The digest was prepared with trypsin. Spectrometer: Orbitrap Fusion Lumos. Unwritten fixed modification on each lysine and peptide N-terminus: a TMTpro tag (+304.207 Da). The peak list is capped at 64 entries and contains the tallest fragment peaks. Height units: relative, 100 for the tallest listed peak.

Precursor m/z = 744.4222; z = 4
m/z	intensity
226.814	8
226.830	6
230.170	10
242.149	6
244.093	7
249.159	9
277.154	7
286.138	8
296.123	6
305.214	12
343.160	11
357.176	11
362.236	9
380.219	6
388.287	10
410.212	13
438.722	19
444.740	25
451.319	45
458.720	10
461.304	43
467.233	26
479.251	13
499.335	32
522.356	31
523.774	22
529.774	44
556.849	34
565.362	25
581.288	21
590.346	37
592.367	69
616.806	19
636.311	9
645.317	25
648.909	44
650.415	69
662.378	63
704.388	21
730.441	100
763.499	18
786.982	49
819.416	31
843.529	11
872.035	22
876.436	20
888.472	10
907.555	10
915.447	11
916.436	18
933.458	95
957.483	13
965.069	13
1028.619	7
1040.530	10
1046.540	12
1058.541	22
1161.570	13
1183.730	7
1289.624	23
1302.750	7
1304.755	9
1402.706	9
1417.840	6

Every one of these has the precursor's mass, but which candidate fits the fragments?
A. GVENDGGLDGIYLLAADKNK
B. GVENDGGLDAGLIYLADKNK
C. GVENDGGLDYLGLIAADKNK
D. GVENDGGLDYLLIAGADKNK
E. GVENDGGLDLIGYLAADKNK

B
For the b and y ions, the match counts are 17 for A, 24 for B, 17 for C, 17 for D and 17 for E.

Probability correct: 0.99
Explained peaks:
451.32,y1
565.36,y2
499.34,y3^2
556.85,y4^2
1183.73,y5
592.37,y5^2
648.91,y6^2
730.44,y7^2
786.98,y8^2
843.53,y9^2
872.04,y10^2
907.56,y11^2
965.07,y12^2
362.24,b1
461.30,b2
590.35,b3
704.39,b4
819.42,b5
876.44,b6
933.46,b7
1046.54,b8
1161.57,b9
1289.62,b11
1402.71,b12
915.45,b7-H2O
916.44,b7-NH3
242.15,AGL internal
244.09,EN internal
249.16,IY-CO internal
277.15,IY internal
286.14,GLD internal
343.16,VEN internal
357.18,GLDA internal
662.38,DKN internal
305.21,cleaved tag